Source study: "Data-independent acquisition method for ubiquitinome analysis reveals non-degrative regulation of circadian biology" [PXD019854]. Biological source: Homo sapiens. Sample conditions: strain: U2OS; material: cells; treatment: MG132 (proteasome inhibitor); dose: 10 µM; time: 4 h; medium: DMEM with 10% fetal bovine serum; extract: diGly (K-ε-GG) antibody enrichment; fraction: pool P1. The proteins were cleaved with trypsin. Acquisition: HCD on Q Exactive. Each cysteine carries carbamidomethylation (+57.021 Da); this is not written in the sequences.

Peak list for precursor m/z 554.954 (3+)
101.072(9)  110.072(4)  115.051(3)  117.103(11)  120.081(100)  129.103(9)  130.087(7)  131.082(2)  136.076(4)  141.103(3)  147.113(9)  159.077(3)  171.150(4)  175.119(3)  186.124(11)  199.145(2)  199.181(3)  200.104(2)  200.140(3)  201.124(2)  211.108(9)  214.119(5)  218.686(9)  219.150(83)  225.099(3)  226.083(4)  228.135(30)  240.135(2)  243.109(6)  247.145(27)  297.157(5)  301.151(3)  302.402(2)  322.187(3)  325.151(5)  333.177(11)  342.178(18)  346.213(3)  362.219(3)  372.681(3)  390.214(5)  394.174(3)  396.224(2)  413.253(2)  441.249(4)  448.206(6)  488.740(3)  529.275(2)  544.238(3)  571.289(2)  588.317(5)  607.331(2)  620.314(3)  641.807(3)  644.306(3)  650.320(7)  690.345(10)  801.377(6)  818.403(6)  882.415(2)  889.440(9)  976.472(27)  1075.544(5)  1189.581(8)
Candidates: {"FVVQNVSAQK(+114.04)DGEK": 0.99}
Matched intensity: 81%
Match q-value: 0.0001
Protein match: Heat shock protein 105 kDa (HSPH1, Q92598)
Precursor neutral mass: 1661.840 Da
Order not shown by the fragments: F1-V2, G12-E13
Matched peaks:
101.072(9)(imm Q)  110.072(4)(n/a)  115.051(3)(n/a)  117.103(11)(n/a)  120.081(100)(imm F)  129.103(9)(y1-H2O)  130.087(7)(y1-NH3)  131.082(2)(int SA-CO)  136.076(4)(n/a)  141.103(3)(n/a)  147.113(9)(y1)  159.077(3)(int SA)  171.150(4)(int VV-CO)  175.119(3)(n/a)  186.124(11)(int NV-CO)  199.145(2)(int VV)  199.181(3)(n/a)  200.104(2)(int AQ)  200.140(3)(int VQ-CO)  201.124(2)(n/a)  211.108(9)(n/a)  214.119(5)(int NV)  218.686(9)(n/a)  219.150(83)(a2)  225.099(3)(n/a)  226.083(4)(n/a)  228.135(30)(int VQ)  240.135(2)(n/a)  243.109(6)(int QN)  247.145(27)(b2)  297.157(5)(n/a)  301.151(3)(int NVS)  302.402(2)(n/a)  322.187(3)(n/a)  325.151(5)(n/a)  333.177(11)(y3)  342.178(18)(int VQN)  346.213(3)(b3)  362.219(3)(n/a)  372.681(3)(n/a)  390.214(5)(n/a)  394.174(3)(n/a)  396.224(2)(n/a)  413.253(2)(n/a)  441.249(4)(int VVQN)  448.206(6)(y4)  488.740(3)(y8++)  529.275(2)(y9-H2O++)  544.238(3)(int K(+114.04)DGE)  571.289(2)(b5-NH3)  588.317(5)(b5)  607.331(2)(n/a)  620.314(3)(n/a)  641.807(3)(n/a)  644.306(3)(n/a)  650.320(7)(y11-H2O++)  690.345(10)(y5)  801.377(6)(y6-NH3)  818.403(6)(y6)  882.415(2)(n/a)  889.440(9)(y7)  976.472(27)(y8)  1075.544(5)(y9)  1189.581(8)(y10)